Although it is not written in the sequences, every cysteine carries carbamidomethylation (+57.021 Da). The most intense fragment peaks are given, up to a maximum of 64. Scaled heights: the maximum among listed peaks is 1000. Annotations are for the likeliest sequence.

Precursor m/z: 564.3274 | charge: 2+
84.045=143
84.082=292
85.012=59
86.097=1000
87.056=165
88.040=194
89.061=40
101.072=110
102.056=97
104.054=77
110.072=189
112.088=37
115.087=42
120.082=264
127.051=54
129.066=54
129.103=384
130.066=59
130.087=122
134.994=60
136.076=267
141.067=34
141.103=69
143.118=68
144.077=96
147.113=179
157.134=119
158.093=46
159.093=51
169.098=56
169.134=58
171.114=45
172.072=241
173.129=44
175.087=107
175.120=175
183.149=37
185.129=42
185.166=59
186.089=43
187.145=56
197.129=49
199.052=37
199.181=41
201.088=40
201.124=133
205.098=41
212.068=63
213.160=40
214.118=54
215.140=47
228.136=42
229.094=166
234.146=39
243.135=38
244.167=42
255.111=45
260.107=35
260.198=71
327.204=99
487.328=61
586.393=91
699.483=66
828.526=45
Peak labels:
| m/z | ion |
|---|---|
| 147.113 | y1 +K |
| 260.198 | y2 +L |
| 487.328 | y4 +NL |
| 586.393 | y5 +V |
| 699.483 | y6 +I |
| 828.526 | y7 +E |
| 172.072 | b2 +NG |
| 229.094 | b3 +G |
| 129.103 | y1-H2O |
| 130.087 | y1-NH3 |
| 212.068 | b3-NH3 |
| 87.056 | a1 |
| 144.077 | a2 |
| 186.089 | internal GGA |
| 327.204 | internal IVN |
| 84.045 | imm E-H2O |
| 84.082 | imm K-NH3 |
| 86.097 | imm L/I |
| 102.056 | imm E |
Best hit: NGGAEIVNLLK, probability 99%
Elemental formula: C49H86N14O16
Explained intensity: 51%
Bond coverage: 8 of 10
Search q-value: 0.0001
Protein: Malate dehydrogenase (mdh, A0A2C9CJS7)
Position in protein: 212-222
Protein's organism: Kuenenia stuttgartiensis
Observed mass: 1126.640 Da
Residues whose order the peaks leave open: N1-G2, N8-L9

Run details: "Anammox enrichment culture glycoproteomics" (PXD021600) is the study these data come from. Species in the dataset: Candidatus Kuenenia stuttgartensis and Candidatus Brocadia sapporoensis. Conditions of this sample: material: enrichment culture biomass. The protein sample was treated with trypsin for digestion. Mass spectrometer Q Exactive, fragmentation HCD.